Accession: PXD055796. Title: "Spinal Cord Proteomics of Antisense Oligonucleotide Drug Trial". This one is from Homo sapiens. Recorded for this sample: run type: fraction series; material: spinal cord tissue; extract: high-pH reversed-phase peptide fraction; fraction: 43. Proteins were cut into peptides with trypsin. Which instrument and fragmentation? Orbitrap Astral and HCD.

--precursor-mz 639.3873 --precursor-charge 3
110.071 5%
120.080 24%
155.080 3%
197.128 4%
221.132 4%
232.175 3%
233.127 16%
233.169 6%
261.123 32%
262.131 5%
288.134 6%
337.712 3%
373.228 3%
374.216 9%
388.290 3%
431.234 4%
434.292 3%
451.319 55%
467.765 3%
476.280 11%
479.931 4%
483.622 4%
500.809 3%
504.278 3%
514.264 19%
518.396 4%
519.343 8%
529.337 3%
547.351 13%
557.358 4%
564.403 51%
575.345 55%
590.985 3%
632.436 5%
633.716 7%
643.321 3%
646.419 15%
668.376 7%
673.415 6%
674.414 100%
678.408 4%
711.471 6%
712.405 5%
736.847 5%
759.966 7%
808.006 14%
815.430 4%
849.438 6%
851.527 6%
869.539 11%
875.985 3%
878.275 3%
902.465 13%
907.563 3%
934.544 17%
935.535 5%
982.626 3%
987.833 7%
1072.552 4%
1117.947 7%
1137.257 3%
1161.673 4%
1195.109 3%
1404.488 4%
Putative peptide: (tmtpro)-GGGVVPYLGTFLK(tmtpro)
Confidence: confident, 99%
Formula: C79[13C]14H148N16[15N]4O22 | Calculated monoisotopic mass: 1915.1428 Da | Mass error: -1.4 ppm | Bond coverage: 8 of 12 | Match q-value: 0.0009 | Source protein: Ral guanine nucleotide dissociation stimulator-like 2 (RGL2, O15211) | Taxon: Homo sapiens | Stretches of unproven order: G1-G3, P6-Y7, G9-T10
Peak annotations:
110.071 5% ?
120.080 24% F immonium
155.080 3% ?
197.128 4% int VP
221.132 4% ?
232.175 3% ?
233.127 16% int PY-CO
233.169 6% ?
261.123 32% int PY
262.131 5% ?
288.134 6% ?
337.712 3% ?
373.228 3% ?
374.216 9% ?
388.290 3% ?
431.234 4% ?
434.292 3% y1-NH3
451.319 55% y1
467.765 3% ?
476.280 11% b3
479.931 4% ?
483.622 4% ?
500.809 3% ?
504.278 3% ?
514.264 19% ?
518.396 4% ?
519.343 8% ?
529.337 3% ?
547.351 13% a4
557.358 4% ?
564.403 51% y2
575.345 55% b4
590.985 3% ?
632.436 5% ?
633.716 7% parent-NH3^3
643.321 3% ?
646.419 15% a5
668.376 7% ?
673.415 6% ?
674.414 100% b5
678.408 4% ?
711.471 6% y3
712.405 5% ?
736.847 5% ?
759.966 7% ?
808.006 14% ?
815.430 4% ?
849.438 6% ?
851.527 6% y5-H2O
869.539 11% y5
875.985 3% ?
878.275 3% ?
902.465 13% ?
907.563 3% ?
934.544 17% ?
935.535 5% ?
982.626 3% y6
987.833 7% ?
1072.552 4% ?
1117.947 7% ?
1137.257 3% ?
1161.673 4% ?
1195.109 3% ?
1404.488 4% ?